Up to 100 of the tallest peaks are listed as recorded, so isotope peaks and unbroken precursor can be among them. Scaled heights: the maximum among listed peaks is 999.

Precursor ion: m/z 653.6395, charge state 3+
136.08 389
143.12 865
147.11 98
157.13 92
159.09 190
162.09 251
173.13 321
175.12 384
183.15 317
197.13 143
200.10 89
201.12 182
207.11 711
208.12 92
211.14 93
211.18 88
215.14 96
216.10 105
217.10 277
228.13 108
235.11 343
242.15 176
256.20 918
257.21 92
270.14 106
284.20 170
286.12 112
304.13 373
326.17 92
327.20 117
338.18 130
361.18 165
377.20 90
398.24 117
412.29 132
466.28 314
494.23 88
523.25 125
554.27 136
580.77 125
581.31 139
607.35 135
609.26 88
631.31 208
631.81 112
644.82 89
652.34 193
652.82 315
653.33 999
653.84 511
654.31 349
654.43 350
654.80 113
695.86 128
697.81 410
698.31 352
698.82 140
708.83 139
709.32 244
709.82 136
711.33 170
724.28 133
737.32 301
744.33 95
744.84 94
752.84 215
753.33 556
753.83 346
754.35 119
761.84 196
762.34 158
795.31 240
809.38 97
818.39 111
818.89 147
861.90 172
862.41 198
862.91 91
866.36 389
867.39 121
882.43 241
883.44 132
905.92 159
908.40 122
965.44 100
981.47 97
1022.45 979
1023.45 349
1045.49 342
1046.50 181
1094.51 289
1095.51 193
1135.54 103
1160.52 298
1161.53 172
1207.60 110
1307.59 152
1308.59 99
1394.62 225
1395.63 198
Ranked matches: {"AQASSYLQENGVQNYMR": 0.90}
Modified residues: none
Error: +0.7 ppm
Bonds covered: 4 of 16
Precursor neutral mass: 1957.897 Da
Order taken from the database: A1-Q2, A3-E9, N10-V12, Q13-M16
Assignments:
y1: 175.12
y5: 711.33
y8: 981.47
b2: 200.10
imm(Y): 136.08

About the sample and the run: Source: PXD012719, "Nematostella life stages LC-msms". The sample was sourced from Nematostella vectensis. The sample was digested using trypsin. MS2 spectra: HCD, acquired on Q Exactive.